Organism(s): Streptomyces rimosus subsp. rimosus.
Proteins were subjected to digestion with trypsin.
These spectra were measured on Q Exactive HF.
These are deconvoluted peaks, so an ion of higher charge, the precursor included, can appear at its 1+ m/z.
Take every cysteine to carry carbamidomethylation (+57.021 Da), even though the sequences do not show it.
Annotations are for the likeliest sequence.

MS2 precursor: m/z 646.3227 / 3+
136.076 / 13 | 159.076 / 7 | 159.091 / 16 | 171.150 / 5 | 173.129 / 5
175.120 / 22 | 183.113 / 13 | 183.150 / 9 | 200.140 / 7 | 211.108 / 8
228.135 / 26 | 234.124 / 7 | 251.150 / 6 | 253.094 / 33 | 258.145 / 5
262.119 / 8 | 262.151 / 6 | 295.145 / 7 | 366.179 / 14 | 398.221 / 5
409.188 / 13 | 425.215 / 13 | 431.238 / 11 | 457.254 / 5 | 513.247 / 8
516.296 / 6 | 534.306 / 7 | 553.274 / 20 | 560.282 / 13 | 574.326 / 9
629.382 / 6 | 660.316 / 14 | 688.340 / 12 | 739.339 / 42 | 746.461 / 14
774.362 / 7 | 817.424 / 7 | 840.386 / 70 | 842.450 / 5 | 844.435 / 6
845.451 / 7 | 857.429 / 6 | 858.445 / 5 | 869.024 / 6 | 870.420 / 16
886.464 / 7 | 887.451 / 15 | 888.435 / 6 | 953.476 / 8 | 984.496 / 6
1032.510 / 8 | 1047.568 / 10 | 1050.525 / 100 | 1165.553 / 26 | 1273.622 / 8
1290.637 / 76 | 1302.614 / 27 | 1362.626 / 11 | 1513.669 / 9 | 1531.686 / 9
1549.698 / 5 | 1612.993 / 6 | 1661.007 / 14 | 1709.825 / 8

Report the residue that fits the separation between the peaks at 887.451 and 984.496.
Gap 97.045: proline (P), residue mass 97.053.

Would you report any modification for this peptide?
No, none to report.

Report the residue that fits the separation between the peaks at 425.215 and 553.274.
The spacing of 128.059 matches glutamine (Q), whose residue mass is 128.059.

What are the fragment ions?
m/z 1050.525: y9
m/z 840.386: y7
m/z 739.339: y6
m/z 253.094: int(HD)
m/z 1302.614: y11
m/z 228.135: b2
m/z 1165.553: y10
m/z 175.120: y1
m/z 553.274: y4
m/z 870.420: b7-NH3
m/z 887.451: b7
m/z 366.179: int(IHD)
m/z 409.188: int(NFF)
m/z 136.076: imm. Y
m/z 425.215: y3
m/z 211.108: b2-NH3
m/z 953.476: y8
m/z 513.247: int(FIHD)
m/z 1032.510: y9-H2O
m/z 1709.825: y14
m/z 262.119: int(NF)
m/z 234.124: int(NF-CO)
m/z 200.140: a2
m/z 159.076: int(TG)
m/z 295.145: int(FF)
m/z 251.150: int(IH)
m/z 984.496: b8
m/z 262.151: y2
m/z 398.221: int(FIH)

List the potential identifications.
INFFIHDPITGEQYSR 0.99

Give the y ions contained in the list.
y1, y2, y3, y4, y6, y7, y8, y9, y10, y11 and y14.